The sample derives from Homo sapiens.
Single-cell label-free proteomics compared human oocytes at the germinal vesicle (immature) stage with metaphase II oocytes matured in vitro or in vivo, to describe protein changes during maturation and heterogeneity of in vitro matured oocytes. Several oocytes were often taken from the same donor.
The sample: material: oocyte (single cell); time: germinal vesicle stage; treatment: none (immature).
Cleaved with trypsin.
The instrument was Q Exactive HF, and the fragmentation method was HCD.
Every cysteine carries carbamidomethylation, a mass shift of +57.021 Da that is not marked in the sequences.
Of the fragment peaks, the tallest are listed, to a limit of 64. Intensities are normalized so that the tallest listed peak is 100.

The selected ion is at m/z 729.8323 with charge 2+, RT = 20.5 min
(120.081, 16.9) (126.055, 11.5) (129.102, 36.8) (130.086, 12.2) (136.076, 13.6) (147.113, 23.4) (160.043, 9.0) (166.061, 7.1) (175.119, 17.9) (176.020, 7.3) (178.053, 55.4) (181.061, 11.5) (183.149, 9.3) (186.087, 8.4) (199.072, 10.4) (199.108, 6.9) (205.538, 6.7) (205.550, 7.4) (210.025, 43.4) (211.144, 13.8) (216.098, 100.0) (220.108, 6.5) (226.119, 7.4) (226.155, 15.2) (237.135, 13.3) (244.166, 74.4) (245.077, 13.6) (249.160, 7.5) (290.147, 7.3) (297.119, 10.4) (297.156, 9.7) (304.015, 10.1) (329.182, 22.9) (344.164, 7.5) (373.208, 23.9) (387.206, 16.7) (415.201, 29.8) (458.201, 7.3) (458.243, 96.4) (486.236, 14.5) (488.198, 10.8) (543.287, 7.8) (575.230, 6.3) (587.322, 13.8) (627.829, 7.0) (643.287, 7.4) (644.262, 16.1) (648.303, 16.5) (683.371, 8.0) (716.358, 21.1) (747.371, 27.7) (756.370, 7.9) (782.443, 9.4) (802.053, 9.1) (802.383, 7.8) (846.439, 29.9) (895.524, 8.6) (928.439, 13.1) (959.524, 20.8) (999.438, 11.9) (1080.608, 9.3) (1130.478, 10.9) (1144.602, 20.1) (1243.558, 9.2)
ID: SQIMSLSHSPQED
Match confidence: 99%
Could also be: nothing close
Modified residues: none
Calculated monoisotopic mass: 1457.6457 Da
Precursor mass error: +3.0 ppm
Share of listed intensity explained: 21%
Backbone bonds with an ion: 6 of 12
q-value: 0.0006
Taxon: Homo sapiens
Neutral mass: 1457.650 Da
Cleavage: one end was not made by the enzyme
Residues whose order the peaks leave open: S1-Q2, S5-S7, P10-D13
Identified fragments: 488.20 y4; 575.23 y5; 999.44 y9; 1130.48 y10; 1243.56 y11; 216.10 b2; 329.18 b3; 747.37 b7; 486.24 b9^2; 245.08 y2-H2O; 199.07 b2-NH3